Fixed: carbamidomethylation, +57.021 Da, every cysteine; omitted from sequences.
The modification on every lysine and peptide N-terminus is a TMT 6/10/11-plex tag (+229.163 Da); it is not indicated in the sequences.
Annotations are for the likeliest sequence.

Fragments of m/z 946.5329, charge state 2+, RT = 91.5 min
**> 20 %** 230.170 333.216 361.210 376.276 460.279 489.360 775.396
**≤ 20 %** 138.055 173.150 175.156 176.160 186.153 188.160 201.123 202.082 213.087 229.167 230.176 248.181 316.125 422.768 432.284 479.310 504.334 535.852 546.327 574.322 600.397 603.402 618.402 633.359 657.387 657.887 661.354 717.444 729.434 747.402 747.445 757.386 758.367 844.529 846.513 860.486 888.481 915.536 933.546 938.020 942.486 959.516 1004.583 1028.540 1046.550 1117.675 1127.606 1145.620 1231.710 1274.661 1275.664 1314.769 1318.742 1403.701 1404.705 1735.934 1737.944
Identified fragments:
mz,ion
376.28,y1 +K
489.36,y2 +L
618.40,y3 +E
747.45,y4 +E
846.51,y5 +V
933.55,y6 +S
1004.58,y7 +A
1117.68,y8 +L
1231.71,y9 +N
1318.74,y10 +S
361.21,b1 +M
460.28,b2 +V
574.32,b3 +N
661.35,b4 +S
775.40,b5 +N
888.48,b6 +L
959.52,b7 +A
1046.55,b8 +S
1145.62,b9 +V
1274.66,b10 +E
1403.70,b11 +E
600.40,y3-H2O
729.43,y4-H2O
915.54,y6-H2O
757.39,b5-H2O
758.37,b5-NH3
942.49,b7-NH3
1028.54,b8-H2O
1127.61,b9-H2O
333.22,a1
432.28,a2
546.33,a3
633.36,a4
747.40,a5
860.49,a6
938.02,p-NH3^2
202.08,internal-NS
316.13,internal-NSN
230.17,whole tag
1275.66,b10 iso1
1404.71,b11 iso1
Best candidate: MVNSNLASVEELK - 99%
PTMs: only the fixed ones
Formula: C76[13C]8H144N18[15N]2O26S
Intensity explained: 83%
Bond coverage: 12 of 12
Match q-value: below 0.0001
Organism: Homo sapiens
Measured neutral mass: 1891.051 Da
Order not fixed by the main ion series: none

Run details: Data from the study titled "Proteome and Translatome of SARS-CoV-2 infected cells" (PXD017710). Sample origin: Homo sapiens. Sample details: run type: fraction series; material: cells; fraction: 4. Proteins were digested with trypsin. Note that the data were acquired on Q Exactive HF with HCD fragmentation.